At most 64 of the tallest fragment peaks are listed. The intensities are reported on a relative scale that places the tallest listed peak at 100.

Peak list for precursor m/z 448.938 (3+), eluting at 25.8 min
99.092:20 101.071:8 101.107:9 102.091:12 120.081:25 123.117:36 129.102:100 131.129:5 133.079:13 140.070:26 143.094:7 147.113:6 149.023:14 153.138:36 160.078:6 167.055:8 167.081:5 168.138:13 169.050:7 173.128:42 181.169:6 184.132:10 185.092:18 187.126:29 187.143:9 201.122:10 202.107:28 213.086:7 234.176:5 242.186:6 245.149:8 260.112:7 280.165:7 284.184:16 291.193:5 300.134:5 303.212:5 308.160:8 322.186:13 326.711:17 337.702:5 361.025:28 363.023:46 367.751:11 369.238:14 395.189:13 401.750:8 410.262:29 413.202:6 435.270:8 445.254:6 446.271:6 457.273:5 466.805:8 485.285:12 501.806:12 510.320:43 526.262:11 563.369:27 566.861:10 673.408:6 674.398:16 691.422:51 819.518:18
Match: [-17.0265]-QTLSLKQLFRK - almost certain
PTMs: cyclisation to pyroglutamate on the N-terminus
Elemental formula: C62H105N17O16
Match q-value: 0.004
Protein: Structural maintenance of chromosomes protein 3 (SMC3, Q9UQE7)
Position in protein: 958-968
Species: Homo sapiens
Precursor neutral mass: 1343.792 Da
Stretches of unproven order: Q1-T2, L8-F9
Peak assignments: 101.071 = Q immonium | 101.107 = K immonium | 120.081 = F immonium | 129.102 = y1-H2O | 147.113 = y1 | 185.092 = a2 | 213.086 = b2 | 303.212 = y2 | 308.160 = b3-H2O | 337.702 = y5-NH3++ | 395.189 = b4-H2O | 401.750 = y6-NH3++ | 410.262 = y6++ | 413.202 = b4 | 457.273 = int(SLKQ) | 466.805 = y7++ | 501.806 = y8-NH3++ | 510.320 = y8++ | 563.369 = y4 | 566.861 = y9++ | 674.398 = y5-NH3 | 691.422 = y5 | 819.518 = y6

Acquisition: The sample analysed here came from Homo sapiens. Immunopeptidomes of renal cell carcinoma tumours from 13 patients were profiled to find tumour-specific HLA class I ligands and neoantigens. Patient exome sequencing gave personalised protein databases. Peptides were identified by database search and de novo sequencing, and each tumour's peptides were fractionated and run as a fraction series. Recorded for this sample: material: kidney tumour tissue; clinical group: renal cell carcinoma; extract: HLA class I immunopeptides (W6/32 immunoprecipitation); fraction: 7. Sample preparation did not include digestion with a protease. Instrument for these spectra: Q Exactive HF.